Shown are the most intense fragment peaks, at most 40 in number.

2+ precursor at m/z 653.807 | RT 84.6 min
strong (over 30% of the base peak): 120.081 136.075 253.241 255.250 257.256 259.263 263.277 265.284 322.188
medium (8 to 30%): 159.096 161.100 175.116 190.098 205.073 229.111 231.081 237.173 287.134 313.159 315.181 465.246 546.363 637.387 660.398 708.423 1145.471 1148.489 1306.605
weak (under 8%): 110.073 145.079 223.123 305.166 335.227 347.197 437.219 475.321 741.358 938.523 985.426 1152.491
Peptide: [TMTpro]-C[Carbamidomethyl]FEEDFR
Estimated confidence: very high, 99%
Theoretical neutral mass: 1305.5984 Da; Backbone bonds with an ion: 4 of 6; Observed mass: 1305.599 Da
Fragment matches: 120.081: imm F | 322.188: y2+ | 437.219: y3+ | 465.246: b1+ | 741.358: b3+ | 985.426: b5+ | 1306.605: prec+

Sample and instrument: Sample from Cricetulus griseus. The sample: run type: fraction series; strain: CHO-K1 GS; material: cells; extract: tryptic peptides, high pH reversed-phase fraction; fraction: fraction 1. The peptides come from proteins digested with trypsin. The instrument was timsTOF Pro.